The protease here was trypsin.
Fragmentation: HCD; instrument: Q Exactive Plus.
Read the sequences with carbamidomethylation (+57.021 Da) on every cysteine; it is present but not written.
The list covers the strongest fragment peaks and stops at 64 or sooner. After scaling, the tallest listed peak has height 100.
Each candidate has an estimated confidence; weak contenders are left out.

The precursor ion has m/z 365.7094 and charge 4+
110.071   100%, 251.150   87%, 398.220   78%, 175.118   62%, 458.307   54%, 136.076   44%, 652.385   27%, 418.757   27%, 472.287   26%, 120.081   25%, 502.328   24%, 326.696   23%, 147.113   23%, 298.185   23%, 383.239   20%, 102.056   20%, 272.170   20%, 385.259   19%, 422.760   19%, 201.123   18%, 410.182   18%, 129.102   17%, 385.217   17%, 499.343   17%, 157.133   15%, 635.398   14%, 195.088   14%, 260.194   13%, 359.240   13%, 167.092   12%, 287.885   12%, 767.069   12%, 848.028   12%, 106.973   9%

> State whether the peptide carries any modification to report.
No.

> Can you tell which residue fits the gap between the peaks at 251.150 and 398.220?
Observed 147.070, residue mass 147.068, matched to phenylalanine (F).

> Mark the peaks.
immonium E 102.056 | immonium H 110.071 | immonium F 120.081 | int GH-CO 167.092 | y1 175.118 | int GH 195.088 | b2 251.150 | y5 2+ 298.185 | y6 2+ 326.696 | y3 359.240 | y7 2+ 383.239 | b3 398.220 | y8 2+ 418.757 | y4 458.307 | y6 652.385

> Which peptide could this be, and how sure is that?
IHFPEALGHVALR, very strong, 99%

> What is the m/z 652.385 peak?
Ion: y6. m/z: 652.385. Corresponds to the last 6 residues (GHVALR), charge 1+.

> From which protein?
Membrane-associated phosphatidylinositol transfer protein 1 (PITPNM1, O00562), residues 466 to 478.

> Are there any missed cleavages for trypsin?
Zero.

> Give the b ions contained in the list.
b2 and b3.